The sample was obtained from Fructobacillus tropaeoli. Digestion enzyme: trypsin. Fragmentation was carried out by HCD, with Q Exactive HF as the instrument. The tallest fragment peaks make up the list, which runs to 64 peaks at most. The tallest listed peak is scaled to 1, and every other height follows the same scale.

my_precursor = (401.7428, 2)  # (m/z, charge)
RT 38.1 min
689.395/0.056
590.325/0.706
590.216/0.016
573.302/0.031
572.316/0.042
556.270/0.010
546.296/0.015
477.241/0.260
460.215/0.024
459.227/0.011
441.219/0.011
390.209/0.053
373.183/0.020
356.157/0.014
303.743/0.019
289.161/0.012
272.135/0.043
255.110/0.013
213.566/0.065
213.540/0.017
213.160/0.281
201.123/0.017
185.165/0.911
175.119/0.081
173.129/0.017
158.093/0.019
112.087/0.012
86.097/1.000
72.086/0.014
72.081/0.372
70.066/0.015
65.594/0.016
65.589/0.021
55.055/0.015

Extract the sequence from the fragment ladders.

The neutral mass calculated from the precursor m/z 401.7428 and charge 2+ is 801.471 Da.

Here is the y series, read from the C-terminus and starting from water plus a proton (19.018):
y1 175.119: +156.101 = R
y2 289.161: +114.042 = N
y3 390.209: +101.048 = T
y4 477.241: +87.032 = S
y5 590.325: +113.084 = L/I
y6 689.395: +99.070 = V
End of the y ladder to MH+: 113.08 = L/I

The peptide in the match is LVLSTNR, at 801.471 Da by calculation. Telling L from I takes more than these masses.

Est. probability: 0.99
Peaks accounted for:
m/z 72.081: immonium V
m/z 86.097: immonium L/I
m/z 112.087: immonium R-17
m/z 158.093: y1-17
m/z 173.129: internal-LS-28
m/z 175.119: y1
m/z 185.165: a2
m/z 201.123: internal-LS
m/z 213.160: b2
m/z 272.135: y2-17
m/z 289.161: y2
m/z 373.183: y3-17
m/z 390.209: y3
m/z 459.227: y4-18
m/z 460.215: y4-17
m/z 477.241: y4
m/z 572.316: y5-18
m/z 573.302: y5-17
m/z 590.325: y5
m/z 689.395: y6